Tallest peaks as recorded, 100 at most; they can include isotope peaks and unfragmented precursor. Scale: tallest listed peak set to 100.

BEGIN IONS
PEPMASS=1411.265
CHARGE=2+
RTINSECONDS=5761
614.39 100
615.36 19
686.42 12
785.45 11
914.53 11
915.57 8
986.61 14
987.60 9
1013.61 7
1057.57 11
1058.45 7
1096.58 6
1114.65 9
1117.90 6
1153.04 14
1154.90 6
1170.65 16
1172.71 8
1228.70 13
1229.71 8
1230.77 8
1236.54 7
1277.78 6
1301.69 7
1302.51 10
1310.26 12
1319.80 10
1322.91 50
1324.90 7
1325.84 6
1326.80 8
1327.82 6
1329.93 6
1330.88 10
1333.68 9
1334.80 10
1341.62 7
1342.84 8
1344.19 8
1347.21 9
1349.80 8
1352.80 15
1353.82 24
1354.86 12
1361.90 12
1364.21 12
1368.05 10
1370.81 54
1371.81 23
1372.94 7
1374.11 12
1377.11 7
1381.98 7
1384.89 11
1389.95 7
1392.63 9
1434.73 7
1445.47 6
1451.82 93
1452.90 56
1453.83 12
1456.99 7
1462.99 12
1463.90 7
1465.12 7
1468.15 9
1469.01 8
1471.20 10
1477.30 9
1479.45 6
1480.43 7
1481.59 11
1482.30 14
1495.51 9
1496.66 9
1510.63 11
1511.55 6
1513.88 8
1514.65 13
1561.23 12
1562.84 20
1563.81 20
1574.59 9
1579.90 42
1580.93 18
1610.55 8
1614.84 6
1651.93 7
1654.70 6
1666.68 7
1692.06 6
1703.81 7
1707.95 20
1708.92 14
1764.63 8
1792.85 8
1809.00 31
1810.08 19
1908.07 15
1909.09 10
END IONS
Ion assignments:
614.39  y5
615.36  y5 iso1
686.42  b7
785.45  b8
914.53  b9
915.57  b9 iso1
1013.61  b10
1057.57  y9
1058.45  y9 iso1
1096.58  b11-H2O
1114.65  b11
1170.65  y10
1352.80  b13-H2O
1353.82  b13-NH3
1370.81  b13
1371.81  b13 iso1
1434.73  y13-NH3
1451.82  y13
1452.90  y13 iso1
1562.84  y14-NH3
1563.81  y14-NH3 iso1
1579.90  y14
1580.93  y14 iso1
1651.93  b16
1707.95  y15
1708.92  y15 iso1
1809.00  y16
1810.08  y16 iso1
1908.07  y17
1909.09  y17 iso1
Match: AAMEALVVEVTKQPAIISQLDPVNER
Confidence in the match: secure
PTMs: none | Elemental formula: C123H209N33O40S | Monoisotopic mass: 2820.5055 Da | Share of listed intensity explained: 52% | Backbone bonds with an ion: 10 of 25 | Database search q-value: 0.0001 | Protein match: ATP-dependent RNA helicase A (DHX9, Q08211) | Taxon: Homo sapiens

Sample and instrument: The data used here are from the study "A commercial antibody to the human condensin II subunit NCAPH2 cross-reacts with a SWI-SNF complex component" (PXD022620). The sample was taken from Homo sapiens. The study tests whether a commercial polyclonal anti-NCAPH2 antibody (B276) used to probe the condensin II interactome also pulls down SWI/SNF chromatin remodelling complex components. Immunoprecipitations from human HEK-293T nuclear lysates (crosslinked or not) with B276 were analysed by LC-MS/MS and scored against controls for enrichment. Experimental condition: extract: on-bead tryptic digest of immunoprecipitate; method: Orbitrap Fusion Lumos, 50 cm C18 column. Protein cleavage by trypsin. Fragmentation used: CID. MS2 resolution: low (0.5 m/z tolerance).